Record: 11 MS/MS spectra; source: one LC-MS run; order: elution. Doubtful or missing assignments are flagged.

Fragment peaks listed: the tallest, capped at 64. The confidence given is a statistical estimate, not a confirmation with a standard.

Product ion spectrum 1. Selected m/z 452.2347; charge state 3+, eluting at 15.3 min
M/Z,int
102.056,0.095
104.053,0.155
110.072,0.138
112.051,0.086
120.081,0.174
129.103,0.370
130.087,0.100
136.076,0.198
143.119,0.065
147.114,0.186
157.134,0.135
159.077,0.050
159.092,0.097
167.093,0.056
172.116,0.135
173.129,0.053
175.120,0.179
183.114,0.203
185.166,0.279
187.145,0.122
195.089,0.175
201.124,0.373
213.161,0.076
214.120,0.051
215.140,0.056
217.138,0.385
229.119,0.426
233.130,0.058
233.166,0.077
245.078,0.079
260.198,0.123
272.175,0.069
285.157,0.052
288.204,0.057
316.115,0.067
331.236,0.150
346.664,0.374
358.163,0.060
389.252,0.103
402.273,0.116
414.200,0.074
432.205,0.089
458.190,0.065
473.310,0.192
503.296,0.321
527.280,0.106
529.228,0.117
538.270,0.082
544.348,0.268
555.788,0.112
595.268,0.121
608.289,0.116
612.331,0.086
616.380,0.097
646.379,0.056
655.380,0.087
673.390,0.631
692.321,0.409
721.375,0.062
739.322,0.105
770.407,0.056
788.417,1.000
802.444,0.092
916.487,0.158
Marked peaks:
- 102.056: imm. E
- 104.053: imm. M
- 110.072: imm. H
- 175.120: y1
- 217.138: a2
- 288.204: y2
- 389.252: y3
- 414.200: int. NGEI
- 503.296: y4
- 527.280: y9 2+
- 555.788: y10 2+
- 612.331: y11 2+
- 616.380: y5
- 739.322: b7
- 802.444: y7
- 916.487: y8
ID: MIGHNGEINTIR
Estimated probability: 0.99

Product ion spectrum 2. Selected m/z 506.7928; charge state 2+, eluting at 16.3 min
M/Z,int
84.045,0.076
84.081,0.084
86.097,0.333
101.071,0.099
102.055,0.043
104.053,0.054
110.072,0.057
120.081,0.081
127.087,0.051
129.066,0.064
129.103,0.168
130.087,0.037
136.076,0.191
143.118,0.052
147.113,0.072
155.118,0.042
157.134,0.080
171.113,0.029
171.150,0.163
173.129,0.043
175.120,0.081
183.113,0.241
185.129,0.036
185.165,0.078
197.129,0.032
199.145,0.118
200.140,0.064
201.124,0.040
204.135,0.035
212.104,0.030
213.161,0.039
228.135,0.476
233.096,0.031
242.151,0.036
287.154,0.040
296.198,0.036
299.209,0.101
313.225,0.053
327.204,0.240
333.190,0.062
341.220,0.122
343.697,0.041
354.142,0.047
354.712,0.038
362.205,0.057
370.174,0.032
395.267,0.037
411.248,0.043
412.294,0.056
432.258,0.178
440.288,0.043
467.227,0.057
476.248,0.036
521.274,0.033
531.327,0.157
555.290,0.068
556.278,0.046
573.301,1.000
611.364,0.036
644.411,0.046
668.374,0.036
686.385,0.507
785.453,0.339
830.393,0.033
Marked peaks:
- 84.081: imm. K-NH3
- 86.097: imm. L/I
- 129.103: y1-H2O
- 130.087: y1-NH3
- 143.118: a2
- 147.113: y1
- 171.113: b2
- 204.135: y2
- 287.154: y6 2+
- 327.204: int. GIVG
- 362.205: y4
- 370.174: int. PNGT
- 412.294: a5
- 440.288: b5
- 476.248: y5
- 555.290: y6-H2O
- 556.278: y6-NH3
- 573.301: y6
ID: LGIVGPNGTGK
Estimated probability: 0.60
Also possible: LGIGVPNGTGK (0.20); other (0.20)
The peaks leave doubt about the order of one residue pair.

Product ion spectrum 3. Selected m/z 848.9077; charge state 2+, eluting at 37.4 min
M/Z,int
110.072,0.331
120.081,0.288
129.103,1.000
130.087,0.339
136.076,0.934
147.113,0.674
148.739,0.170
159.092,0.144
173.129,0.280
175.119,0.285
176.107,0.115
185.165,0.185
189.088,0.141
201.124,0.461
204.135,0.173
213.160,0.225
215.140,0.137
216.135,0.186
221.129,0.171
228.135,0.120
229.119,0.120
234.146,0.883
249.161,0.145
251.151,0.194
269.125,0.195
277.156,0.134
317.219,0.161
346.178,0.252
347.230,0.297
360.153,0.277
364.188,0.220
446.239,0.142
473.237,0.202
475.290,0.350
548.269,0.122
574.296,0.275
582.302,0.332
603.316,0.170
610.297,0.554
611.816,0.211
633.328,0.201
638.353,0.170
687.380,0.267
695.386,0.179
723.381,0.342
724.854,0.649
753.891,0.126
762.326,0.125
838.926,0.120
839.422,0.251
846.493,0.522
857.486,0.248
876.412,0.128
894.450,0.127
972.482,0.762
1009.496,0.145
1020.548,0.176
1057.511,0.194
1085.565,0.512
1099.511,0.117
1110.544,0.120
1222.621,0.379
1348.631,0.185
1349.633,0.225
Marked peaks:
- 120.081: imm. F
- 129.103: y1-H2O
- 130.087: y1-NH3
- 136.076: imm. Y
- 147.113: y1
- 204.135: y2
- 221.129: a2
- 269.125: int. PGN
- 346.178: b3
- 446.239: y5
- 574.296: y7
- 687.380: y8
- 724.854: y15 2+
- 857.486: y10
- 1020.548: y11
ID: FTPGNC[+57.0215]YGIIGANGAGK
Estimated probability: 0.98
Likely co-fragmented peptide: STGNLHLGNYYGALSK, charge 2, m/z 847.93; its peaks: b2 189.088, y2 234.146, y3 347.230, b4 360.153, b5 473.237, y5 475.290, b6 610.297, y6 638.353, b7 723.381, b9 894.450, y9 972.482, b10 1057.511, y10 1085.565, y11 1222.621, b13 1348.631

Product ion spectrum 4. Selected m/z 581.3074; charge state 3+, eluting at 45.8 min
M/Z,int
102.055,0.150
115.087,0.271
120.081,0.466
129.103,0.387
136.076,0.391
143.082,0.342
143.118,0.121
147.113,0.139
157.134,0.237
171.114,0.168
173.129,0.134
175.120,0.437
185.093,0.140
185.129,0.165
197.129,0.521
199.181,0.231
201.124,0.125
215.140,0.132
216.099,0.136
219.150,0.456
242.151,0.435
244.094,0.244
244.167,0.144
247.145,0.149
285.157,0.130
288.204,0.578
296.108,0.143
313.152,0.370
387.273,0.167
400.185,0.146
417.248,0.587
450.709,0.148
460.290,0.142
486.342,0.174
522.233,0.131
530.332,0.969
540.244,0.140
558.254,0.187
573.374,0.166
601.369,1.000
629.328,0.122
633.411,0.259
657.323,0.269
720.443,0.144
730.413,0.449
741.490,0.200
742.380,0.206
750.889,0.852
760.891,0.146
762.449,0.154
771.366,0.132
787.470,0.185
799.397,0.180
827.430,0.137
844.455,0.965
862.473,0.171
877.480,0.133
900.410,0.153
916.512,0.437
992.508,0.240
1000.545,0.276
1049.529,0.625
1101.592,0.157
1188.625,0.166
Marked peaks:
- 102.055: imm. E
- 115.087: a2
- 143.082: b2
- 143.118: int. AV-CO
- 157.134: int. AL-CO
- 171.114: int. AV
- 175.120: y1
- 185.093: int. PS
- 185.129: int. AL
- 197.129: int. VP
- 216.099: int. SGA
- 242.151: b3
- 244.094: int. NE
- 288.204: y2
- 313.152: int. PSGA
- 400.185: int. GVNE
- 417.248: y3
- 530.332: y4
- 601.369: y5
- 730.413: y6
- 742.380: b9
- 750.889: y15 2+
- 799.397: b10
- 827.430: y7-NH3
- 844.455: y7
- 1000.545: y9
- 1101.592: y10
- 1188.625: y11
ID: AAVPSGASTGVNEALELR
Estimated probability: 0.99

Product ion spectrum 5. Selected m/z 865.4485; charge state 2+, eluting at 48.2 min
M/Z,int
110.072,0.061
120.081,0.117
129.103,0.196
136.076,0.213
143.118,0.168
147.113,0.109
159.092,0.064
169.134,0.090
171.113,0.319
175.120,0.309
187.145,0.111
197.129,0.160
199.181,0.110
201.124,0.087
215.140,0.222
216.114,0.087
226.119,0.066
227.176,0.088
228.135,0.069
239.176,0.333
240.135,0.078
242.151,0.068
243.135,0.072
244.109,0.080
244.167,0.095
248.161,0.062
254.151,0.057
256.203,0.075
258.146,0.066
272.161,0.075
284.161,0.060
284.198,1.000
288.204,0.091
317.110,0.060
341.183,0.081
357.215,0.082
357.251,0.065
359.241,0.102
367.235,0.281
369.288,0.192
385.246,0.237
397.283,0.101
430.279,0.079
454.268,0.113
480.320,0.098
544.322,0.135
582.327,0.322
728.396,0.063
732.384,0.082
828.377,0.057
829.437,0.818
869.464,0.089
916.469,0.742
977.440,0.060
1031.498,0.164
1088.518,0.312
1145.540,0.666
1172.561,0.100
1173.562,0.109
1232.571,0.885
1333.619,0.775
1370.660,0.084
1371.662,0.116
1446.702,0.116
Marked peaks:
- 143.118: a2
- 171.113: b2
- 175.120: y1
- 187.145: int. LT-CO
- 197.129: int. LT-H2O
- 199.181: int. IL-CO
- 215.140: int. LT
- 227.176: int. IL
- 256.203: a3
- 284.198: b3
- 288.204: y2
- 317.110: int. SGGD
- 359.241: y3
- 369.288: a4
- 385.246: int. GILT
- 397.283: b4
- 430.279: y4
- 480.320: b5-H2O
- 544.322: y5
- 732.384: y7
- 829.437: y8
- 916.469: y9
- 1031.498: y10
- 1088.518: y11
- 1145.540: y12
- 1232.571: y13
- 1333.619: y14
- 1371.662: b15
- 1446.702: y15
ID: IGILTSGGDSPGMNAAIR
Estimated probability: 0.99

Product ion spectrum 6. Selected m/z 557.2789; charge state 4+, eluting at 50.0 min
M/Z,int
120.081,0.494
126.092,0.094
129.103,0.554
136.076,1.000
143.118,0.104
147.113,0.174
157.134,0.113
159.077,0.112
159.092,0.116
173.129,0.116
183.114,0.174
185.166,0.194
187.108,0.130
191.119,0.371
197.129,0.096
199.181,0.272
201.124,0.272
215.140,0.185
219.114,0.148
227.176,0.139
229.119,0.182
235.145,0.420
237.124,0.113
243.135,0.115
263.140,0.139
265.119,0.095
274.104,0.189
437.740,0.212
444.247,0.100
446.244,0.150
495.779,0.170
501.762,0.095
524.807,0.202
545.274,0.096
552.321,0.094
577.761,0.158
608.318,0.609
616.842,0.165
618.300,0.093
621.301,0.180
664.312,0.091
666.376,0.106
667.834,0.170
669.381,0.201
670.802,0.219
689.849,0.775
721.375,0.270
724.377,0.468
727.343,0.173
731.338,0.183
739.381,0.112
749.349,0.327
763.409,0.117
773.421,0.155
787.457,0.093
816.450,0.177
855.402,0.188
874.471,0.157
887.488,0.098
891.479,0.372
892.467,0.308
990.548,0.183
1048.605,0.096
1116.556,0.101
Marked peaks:
- 120.081: imm. F
- 129.103: y1-H2O
- 136.076: imm. Y
- 147.113: y1
- 444.247: y8 2+
- 501.762: y9 2+
- 545.274: b5-H2O
- 608.318: y11 2+
- 669.381: y6
- 689.849: y12 2+
- 731.338: b7-H2O
- 739.381: y13 2+
- 749.349: b7
- 816.450: y7
- 887.488: y8
- 1116.556: y10
ID: QLASYADVYVNDAFGTAHRK
Estimated probability: 0.90

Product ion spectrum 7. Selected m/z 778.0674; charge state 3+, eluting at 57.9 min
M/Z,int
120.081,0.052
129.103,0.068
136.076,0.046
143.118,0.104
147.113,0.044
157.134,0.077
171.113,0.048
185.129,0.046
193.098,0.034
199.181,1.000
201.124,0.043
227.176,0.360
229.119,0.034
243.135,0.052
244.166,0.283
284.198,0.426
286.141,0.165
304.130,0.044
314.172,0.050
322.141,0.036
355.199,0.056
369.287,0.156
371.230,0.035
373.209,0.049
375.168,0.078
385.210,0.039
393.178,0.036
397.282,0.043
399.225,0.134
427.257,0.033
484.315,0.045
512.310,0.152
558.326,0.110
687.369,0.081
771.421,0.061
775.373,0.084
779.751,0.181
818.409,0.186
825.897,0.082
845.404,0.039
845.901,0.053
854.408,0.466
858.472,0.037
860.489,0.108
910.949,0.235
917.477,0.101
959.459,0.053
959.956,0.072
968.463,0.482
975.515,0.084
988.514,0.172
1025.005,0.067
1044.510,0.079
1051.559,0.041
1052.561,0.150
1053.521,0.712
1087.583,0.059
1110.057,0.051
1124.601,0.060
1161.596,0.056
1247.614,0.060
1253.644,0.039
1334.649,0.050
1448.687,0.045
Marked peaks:
- 129.103: y1-H2O
- 143.118: int. IG-CO
- 147.113: y1
- 171.113: int. IG
- 199.181: a2
- 201.124: int. ID-CO
- 227.176: b2
- 229.119: int. ID
- 244.166: y2
- 284.198: b3
- 286.141: int. GID
- 355.199: y3-H2O
- 369.287: a4
- 373.209: y3
- 397.282: b4
- 399.225: int. IGID
- 484.315: a5
- 512.310: b5
- 558.326: y5
- 687.369: y6
- 775.373: y14 2+
- 818.409: y7
- 825.897: y15 2+
- 845.404: y16-H2O 2+
- 845.901: y16-NH3 2+
- 854.408: y16 2+
- 910.949: y17 2+
- 917.477: y8
- 959.459: y18-H2O 2+
- 959.956: y18-NH3 2+
- 968.463: y18 2+
- 988.514: y9
- 1025.005: y19 2+
- 1044.510: y20-H2O 2+
- 1053.521: y20 2+
- 1087.583: y10
- 1110.057: y21 2+
- 1247.614: y11
- 1334.649: y12
- 1448.687: y13
ID: IIGIDLGTTNSC[+57.0215]VAVMEGKEPK
Estimated probability: 0.99
Likely co-fragmented peptide: GYTAWDPTSPAFIK, charge 2, m/z 777.39; its peaks: b3 322.141, b4 393.178, y8 860.489, y9 975.515, y10 1161.596

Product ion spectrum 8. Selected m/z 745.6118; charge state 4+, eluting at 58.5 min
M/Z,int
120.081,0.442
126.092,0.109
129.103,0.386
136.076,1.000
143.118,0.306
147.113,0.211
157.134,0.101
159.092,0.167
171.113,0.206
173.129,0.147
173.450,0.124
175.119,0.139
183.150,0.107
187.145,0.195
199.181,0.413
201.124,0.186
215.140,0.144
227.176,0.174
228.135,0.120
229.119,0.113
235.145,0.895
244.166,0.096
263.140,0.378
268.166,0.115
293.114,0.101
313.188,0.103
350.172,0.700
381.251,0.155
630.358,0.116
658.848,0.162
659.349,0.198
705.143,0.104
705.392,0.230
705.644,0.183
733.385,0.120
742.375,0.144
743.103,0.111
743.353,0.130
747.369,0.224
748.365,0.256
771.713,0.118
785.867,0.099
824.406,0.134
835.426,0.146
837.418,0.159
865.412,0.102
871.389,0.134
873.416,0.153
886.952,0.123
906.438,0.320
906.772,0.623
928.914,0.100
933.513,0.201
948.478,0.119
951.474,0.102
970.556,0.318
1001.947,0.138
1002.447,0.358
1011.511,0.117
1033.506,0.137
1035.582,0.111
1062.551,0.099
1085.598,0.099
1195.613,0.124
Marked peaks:
- 120.081: imm. F
- 129.103: y1-H2O
- 136.076: imm. Y
- 147.113: y1
- 235.145: a2
- 263.140: b2
- 313.188: int. PSK
- 771.713: y20 3+
- 824.406: y22 3+
- 835.426: y14 2+
- 873.416: y23 3+
- 906.438: y24 3+
- 906.772: y24 3+ 13C
- 1035.582: y9
- 1195.613: y10
ID: YVVM[+15.9949]SAPSKDDTPMFVC[+57.0215]GVNLDKYVK
Estimated probability: 0.80
Also possible: YVVMSAPSKDDTPM[+15.9949]FVC[+57.0215]GVNLDKYVK (0.05)
Too few site-determining ions to place the modification firmly.

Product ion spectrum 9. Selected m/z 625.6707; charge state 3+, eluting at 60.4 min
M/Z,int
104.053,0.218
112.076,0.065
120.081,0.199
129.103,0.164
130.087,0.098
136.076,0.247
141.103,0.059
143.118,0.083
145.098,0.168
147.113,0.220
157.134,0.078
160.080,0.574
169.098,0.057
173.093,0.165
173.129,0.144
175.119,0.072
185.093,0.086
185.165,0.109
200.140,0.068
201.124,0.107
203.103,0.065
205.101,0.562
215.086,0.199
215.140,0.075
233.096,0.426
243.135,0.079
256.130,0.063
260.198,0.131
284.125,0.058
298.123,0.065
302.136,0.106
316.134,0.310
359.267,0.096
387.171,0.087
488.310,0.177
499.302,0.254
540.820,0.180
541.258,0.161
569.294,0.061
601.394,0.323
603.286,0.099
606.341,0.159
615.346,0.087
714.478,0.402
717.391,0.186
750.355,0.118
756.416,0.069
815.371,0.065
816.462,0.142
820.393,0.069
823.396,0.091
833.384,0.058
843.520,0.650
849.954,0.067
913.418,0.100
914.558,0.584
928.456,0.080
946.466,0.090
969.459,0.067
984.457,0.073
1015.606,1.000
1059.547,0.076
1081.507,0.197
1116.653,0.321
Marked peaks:
- 120.081: imm. F
- 129.103: y1-H2O
- 130.087: y1-NH3
- 147.113: y1
- 201.124: y4-NH3 2+
- 717.391: y7
- 815.371: b7-H2O
- 816.462: y8
- 833.384: b7
- 928.456: b8-H2O
- 946.466: b8
- 1059.547: b9
ID: EDFGRIDILVNNAGITK
Estimated probability: 0.90
Likely co-fragmented peptide: MTTAEIIEVIK, charge 2, m/z 624.35; its peaks: b2 233.096, y2 260.198, y3 359.267, y4 488.310, y5 601.394, y6 714.478, y7 843.520, y8 914.558, y9 1015.606, y10 1116.653

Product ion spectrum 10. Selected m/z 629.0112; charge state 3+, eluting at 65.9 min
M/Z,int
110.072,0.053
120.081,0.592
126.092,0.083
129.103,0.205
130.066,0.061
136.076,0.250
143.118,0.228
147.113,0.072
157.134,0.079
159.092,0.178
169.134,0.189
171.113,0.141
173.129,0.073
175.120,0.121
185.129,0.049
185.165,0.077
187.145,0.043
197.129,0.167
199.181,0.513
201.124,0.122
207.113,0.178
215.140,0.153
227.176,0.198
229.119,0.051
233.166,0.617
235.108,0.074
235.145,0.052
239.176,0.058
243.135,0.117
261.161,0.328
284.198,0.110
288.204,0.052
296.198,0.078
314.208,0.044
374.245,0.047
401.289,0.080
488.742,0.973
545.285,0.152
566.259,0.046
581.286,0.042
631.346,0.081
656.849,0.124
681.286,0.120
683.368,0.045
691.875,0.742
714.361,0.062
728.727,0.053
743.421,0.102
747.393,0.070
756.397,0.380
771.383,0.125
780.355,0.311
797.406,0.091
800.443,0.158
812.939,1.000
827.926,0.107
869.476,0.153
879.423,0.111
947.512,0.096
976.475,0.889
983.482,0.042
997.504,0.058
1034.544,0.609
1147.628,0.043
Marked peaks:
- 120.081: imm. F
- 175.120: y1
- 233.166: a2
- 261.161: b2
- 288.204: y2
- 374.245: b3
- 401.289: y3
- 683.368: y12-NH3 2+
- 691.875: y12 2+
- 747.393: y13-H2O 2+
- 756.397: y13 2+
- 812.939: y14 2+
- 869.476: y15 2+
ID: FLIEPGRDVEVNDLLR
Estimated probability: 0.90

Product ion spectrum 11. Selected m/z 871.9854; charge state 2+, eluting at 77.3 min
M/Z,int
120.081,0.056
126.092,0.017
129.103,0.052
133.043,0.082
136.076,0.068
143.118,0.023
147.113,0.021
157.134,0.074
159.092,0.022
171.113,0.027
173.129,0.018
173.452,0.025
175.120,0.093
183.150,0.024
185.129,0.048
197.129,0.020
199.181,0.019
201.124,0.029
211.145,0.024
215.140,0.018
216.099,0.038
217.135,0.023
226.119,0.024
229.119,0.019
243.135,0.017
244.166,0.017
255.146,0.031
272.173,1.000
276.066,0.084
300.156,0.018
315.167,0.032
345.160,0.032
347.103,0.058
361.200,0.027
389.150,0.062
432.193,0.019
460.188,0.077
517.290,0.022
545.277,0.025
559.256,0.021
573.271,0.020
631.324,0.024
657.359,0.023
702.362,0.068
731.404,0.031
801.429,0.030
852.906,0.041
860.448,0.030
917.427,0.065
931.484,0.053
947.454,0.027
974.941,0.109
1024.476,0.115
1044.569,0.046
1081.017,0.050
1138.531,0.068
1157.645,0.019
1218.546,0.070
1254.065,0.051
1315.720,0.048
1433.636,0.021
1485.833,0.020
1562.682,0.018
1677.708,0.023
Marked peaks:
- 175.120: y1
- 315.167: b4
- 657.359: y6-NH3
- 731.404: y7
- 860.448: y8
- 931.484: y9
- 1044.569: y10
- 1157.645: y11
- 1315.720: y13
- 1485.833: y15
ID: SAVGIGTLLAEGLGDTIR
Estimated probability: 0.90

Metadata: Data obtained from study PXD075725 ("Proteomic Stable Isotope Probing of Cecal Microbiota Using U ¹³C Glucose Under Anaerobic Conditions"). Protease for the digest: trypsin. Instrument: Orbitrap Fusion Lumos, HCD.